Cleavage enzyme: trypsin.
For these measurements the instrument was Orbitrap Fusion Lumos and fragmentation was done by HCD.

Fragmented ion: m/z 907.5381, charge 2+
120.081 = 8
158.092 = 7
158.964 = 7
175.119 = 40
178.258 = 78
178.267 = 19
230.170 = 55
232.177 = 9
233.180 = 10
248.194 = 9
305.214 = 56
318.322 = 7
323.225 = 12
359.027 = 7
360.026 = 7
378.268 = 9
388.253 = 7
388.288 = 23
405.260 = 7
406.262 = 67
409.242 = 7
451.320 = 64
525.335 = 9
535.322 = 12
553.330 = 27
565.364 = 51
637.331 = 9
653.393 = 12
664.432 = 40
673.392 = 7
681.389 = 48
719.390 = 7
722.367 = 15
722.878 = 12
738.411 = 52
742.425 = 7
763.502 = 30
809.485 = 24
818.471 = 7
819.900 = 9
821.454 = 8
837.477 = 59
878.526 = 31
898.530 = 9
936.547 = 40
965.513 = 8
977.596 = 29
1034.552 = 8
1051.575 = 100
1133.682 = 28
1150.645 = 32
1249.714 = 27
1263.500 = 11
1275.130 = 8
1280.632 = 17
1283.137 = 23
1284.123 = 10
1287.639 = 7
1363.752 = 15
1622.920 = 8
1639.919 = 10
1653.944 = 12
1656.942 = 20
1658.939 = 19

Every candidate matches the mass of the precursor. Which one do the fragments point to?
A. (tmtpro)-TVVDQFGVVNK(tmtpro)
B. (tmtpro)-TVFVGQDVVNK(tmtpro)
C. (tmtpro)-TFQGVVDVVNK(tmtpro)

Answer: C, (tmtpro)-TFQGVVDVVNK(tmtpro). Tally of matched b and y ions: 9 for A, 11 for B and 17 for C.

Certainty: confident
Peak labels:
b7 1051.58
b1 406.26
y1 451.32
b5 837.48
whole tag 305.21
b4 738.41
y2 565.36
b3 681.39
y3 664.43
b6 936.55
b8 1150.65
y5 878.53
y4 763.50
y6 977.60
y8 1133.68
b2 553.33
b9 1249.71
a5 809.49
b10 1363.75
a3 653.39
b2-18 535.32
precursor-18^2 898.53
a1 378.27
a2 525.34
imm(F) 120.08
b7-17 1034.55